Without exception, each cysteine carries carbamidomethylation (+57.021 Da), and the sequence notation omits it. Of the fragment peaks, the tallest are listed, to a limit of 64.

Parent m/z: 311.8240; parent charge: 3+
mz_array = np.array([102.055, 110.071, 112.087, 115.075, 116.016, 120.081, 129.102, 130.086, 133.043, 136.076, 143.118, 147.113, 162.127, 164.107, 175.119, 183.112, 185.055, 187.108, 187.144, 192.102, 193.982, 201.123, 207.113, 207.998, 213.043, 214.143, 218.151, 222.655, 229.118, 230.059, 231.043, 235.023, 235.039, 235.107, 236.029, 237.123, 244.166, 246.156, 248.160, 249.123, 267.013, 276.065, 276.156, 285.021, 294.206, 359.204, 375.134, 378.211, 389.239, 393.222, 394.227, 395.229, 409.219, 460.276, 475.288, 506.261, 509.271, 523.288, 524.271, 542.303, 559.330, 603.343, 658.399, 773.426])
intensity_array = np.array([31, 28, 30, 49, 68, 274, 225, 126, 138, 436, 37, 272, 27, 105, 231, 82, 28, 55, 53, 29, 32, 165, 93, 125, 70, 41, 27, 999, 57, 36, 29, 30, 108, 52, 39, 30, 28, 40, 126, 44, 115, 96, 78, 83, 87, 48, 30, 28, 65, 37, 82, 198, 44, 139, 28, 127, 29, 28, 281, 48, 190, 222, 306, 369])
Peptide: CDVDIRR 98%
Calculated monoisotopic mass: 932.4498 Da
Explained intensity: 35%
Cleavages seen: 5 of 6
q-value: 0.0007
Observed mass: 932.450 Da
Order taken from the database: I5-R6
Ions assigned: {"112.09": "immonium R-NH3", "133.04": "a1+", "175.12": "y1+", "214.14": "y3-NH3++", "222.66": "y3++", "276.07": "b2+", "375.13": "b3+", "378.21": "y6-H2O++", "542.30": "y4-NH3+", "559.33": "y4+", "658.40": "y5+", "773.43": "y6+"}

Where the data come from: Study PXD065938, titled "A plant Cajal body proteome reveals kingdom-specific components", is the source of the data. The material is from Nicotiana benthamiana. Experimental condition: material: leaf nuclear fractions and isolated Cajal bodies; extract: fluorescence-activated sorted nuclei and particles, crosslink reversed; method: label-free, Orbitrap Exploris 480, top20 HCD; pooled peak list. The proteins had been digested by trypsin. Fragment peaks have been charge-reduced to 1+ wherever their charge could be determined.